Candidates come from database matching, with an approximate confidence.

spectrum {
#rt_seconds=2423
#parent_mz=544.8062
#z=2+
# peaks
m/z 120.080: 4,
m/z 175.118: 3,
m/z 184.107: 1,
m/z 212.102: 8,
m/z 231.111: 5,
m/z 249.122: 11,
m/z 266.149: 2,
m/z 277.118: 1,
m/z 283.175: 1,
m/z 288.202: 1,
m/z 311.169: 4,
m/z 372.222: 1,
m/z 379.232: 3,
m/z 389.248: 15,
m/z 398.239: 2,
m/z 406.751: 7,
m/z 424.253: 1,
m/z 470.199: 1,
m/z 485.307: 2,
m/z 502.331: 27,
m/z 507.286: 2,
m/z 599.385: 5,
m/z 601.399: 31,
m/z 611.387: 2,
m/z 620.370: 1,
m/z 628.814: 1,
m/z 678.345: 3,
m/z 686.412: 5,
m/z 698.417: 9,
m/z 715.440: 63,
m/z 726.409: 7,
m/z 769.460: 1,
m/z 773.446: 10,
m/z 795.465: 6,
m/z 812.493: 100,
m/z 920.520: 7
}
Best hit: EFPNVLTLR [very high, 99%]
Monoisotopic mass: 1087.6026 Da; Share of listed intensity explained: 84%; Backbone bonds with an ion: 7 of 8; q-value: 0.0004; Protein match: RmlD-like substrate binding domain-containing protein (PPAR00522_LOCUS10480, A0A7S0YFU6); Location: 149-157; Measured neutral mass: 1087.598 Da
Labelled peaks:
120.080 → immonium F
175.118 → y(1)
184.107 → internal PN-28
212.102 → internal PN
249.122 → a(2)
277.118 → b(2)
288.202 → y(2)
311.169 → internal PNV
372.222 → y(3)-17
389.248 → y(3)
398.239 → y(7)-17^2
406.751 → y(7)^2
424.253 → internal PNVL
470.199 → b(4)-18
485.307 → y(4)-17
502.331 → y(4)
601.399 → y(5)
698.417 → y(6)-17
715.440 → y(6)
795.465 → y(7)-17
812.493 → y(7)

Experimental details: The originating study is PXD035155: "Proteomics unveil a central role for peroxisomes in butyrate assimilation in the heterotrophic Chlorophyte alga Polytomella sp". Sample organism: Polytomella sp. SAG 198.80. Sample details: strain: SAG 198.80; material: cells; medium: HAP medium with acetate (1 gC/L); time: exponential growth phase. Enzymatic digestion was performed using trypsin. The instrument in this experiment was Q Exactive HF.